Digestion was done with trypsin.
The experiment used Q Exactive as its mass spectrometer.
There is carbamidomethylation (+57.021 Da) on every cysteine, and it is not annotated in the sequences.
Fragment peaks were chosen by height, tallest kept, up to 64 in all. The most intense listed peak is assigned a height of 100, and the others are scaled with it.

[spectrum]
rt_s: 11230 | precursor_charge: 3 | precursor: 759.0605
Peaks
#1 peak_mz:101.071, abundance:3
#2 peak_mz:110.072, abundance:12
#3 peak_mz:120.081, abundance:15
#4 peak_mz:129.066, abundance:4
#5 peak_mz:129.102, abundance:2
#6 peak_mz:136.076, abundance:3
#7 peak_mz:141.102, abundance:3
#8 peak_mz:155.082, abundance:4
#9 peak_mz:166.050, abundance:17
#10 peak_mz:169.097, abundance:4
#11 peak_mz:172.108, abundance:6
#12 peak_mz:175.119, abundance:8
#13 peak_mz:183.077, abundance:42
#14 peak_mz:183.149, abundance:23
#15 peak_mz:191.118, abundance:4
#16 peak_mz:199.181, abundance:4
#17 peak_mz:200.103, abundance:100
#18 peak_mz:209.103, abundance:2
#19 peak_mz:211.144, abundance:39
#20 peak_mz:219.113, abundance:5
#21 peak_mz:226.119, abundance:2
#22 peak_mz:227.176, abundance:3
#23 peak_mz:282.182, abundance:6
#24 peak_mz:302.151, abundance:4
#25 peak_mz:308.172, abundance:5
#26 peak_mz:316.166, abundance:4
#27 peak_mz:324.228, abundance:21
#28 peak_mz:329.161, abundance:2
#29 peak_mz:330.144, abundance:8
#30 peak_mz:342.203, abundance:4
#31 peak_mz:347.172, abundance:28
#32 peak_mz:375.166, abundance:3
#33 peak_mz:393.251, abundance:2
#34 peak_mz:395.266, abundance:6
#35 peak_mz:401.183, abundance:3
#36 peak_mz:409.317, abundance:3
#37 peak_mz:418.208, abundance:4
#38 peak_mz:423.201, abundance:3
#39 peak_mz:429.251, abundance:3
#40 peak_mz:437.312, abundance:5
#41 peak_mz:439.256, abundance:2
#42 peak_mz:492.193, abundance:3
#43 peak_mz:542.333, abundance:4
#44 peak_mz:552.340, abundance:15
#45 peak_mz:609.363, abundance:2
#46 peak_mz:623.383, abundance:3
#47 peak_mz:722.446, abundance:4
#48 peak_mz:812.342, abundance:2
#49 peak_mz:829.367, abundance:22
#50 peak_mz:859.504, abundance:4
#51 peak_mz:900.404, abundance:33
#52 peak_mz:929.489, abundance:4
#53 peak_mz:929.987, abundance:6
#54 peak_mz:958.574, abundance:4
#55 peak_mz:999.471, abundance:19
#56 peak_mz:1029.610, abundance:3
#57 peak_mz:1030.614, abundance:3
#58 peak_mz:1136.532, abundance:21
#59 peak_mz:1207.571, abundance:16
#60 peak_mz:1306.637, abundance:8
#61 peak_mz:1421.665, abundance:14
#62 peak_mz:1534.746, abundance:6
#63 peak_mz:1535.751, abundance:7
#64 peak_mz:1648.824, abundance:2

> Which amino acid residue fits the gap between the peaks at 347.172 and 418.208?
The two peaks differ by 71.036; this matches alanine (A), residue mass 71.037.

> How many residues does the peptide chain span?
Residues: 20.

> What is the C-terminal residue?
That is arginine (R).

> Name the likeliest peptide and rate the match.
AQFAPLLIDVAHVAPCYAYR
Reliability: firm

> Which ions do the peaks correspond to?
m/z 175.119: y1
m/z 829.367: y6
m/z 900.404: y7
m/z 999.471: y8
m/z 1136.532: y9
m/z 1207.571: y10
m/z 1306.637: y11
m/z 1421.665: y12
m/z 1534.746: y13
m/z 929.489: y16 2+
m/z 200.103: b2
m/z 347.172: b3
m/z 418.208: b4
m/z 812.342: y6-NH3
m/z 183.077: b2-NH3
m/z 329.161: b3-H2O
m/z 330.144: b3-NH3
m/z 401.183: b4-NH3
m/z 172.108: a2
m/z 141.102: int AP-CO
m/z 169.097: int AP
m/z 183.149: int PL-CO
m/z 191.118: int FA-CO
m/z 199.181: int LL-CO
m/z 209.103: int AH
m/z 211.144: int PL
m/z 219.113: int FA
m/z 227.176: int LL
m/z 282.182: int APL
m/z 308.172: int VAH
m/z 316.166: int FAP
m/z 324.228: int PLL
m/z 342.203: int LID
m/z 395.266: int APLL
m/z 423.201: int DVAH
m/z 429.251: int FAPL
m/z 437.312: int PLLI
m/z 492.193: int APCY
m/z 552.340: int PLLID
m/z 101.071: immonium Q
m/z 110.072: immonium H
m/z 120.081: immonium F
m/z 136.076: immonium Y
m/z 929.987: y16 2+ M+1
m/z 1535.751: y13 M+1

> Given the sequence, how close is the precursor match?
Compared with the calculated m/z (759.0613), the error amounts to -1.0 ppm.

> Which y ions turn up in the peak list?
y1, y6, y7, y8, y9, y10, y11, y12, y13 and y16.